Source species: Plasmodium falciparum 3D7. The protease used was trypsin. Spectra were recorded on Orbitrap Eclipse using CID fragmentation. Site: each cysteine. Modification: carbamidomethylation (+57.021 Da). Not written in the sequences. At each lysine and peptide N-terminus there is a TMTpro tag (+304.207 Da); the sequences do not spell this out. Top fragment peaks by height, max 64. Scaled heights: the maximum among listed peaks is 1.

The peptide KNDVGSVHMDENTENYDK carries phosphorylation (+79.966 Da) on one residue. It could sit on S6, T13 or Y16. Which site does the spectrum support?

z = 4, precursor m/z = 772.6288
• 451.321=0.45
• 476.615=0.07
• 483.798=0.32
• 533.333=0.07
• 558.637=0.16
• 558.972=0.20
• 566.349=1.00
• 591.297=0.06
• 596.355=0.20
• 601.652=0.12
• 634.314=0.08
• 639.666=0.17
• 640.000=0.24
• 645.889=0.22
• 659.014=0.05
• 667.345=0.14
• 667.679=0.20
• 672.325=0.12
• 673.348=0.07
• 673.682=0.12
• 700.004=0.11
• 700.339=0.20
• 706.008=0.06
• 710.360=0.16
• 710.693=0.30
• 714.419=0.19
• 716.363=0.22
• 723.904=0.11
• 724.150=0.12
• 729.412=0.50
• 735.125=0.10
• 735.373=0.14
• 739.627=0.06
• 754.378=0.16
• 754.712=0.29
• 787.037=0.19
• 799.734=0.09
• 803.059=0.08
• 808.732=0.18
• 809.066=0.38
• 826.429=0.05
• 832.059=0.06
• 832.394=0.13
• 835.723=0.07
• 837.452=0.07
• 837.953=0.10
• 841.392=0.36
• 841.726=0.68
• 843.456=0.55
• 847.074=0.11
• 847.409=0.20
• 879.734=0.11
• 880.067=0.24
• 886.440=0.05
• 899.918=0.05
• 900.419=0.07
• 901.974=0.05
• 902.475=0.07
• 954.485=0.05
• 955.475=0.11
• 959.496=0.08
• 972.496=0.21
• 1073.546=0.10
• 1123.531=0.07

The modification is placed on S6, which gives KNDVGS[Phospho]VHMDENTENYDK. ion(s): b11+++ at 634.314, b12+++ at 672.325 and y6 at 1073.546 | fits: S6 | does not fit: T13. A fit to y3 at 729.412, y4 at 843.456 and y5 at 972.496 is obtained with S6 and not with Y16.

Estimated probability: 0.99
Assignments: [(451.321, "y1"), (483.798, "b3++"), (533.333, "b4++"), (566.349, "y2"), (591.297, "b10+++"), (596.355, "b6-H3PO4++"), (634.314, "b11+++"), (645.889, "b7-H3PO4++"), (672.325, "b12+++"), (706.008, "b13+++"), (714.419, "b8-H3PO4++"), (729.412, "y3"), (787.037, "b15+++"), (826.429, "y4-NH3"), (837.452, "b10-H3PO4++"), (837.953, "b10-H3PO4++ iso1"), (841.392, "b16+++"), (841.726, "b16+++ iso1"), (843.456, "y4"), (879.734, "b17+++"), (880.067, "b17+++ iso1"), (886.440, "b10++"), (899.918, "y12++"), (900.419, "y12++ iso1"), (901.974, "b11-H3PO4++"), (902.475, "b11-H3PO4++ iso1"), (954.485, "y5-H2O"), (955.475, "y5-NH3"), (972.496, "y5"), (1073.546, "y6")]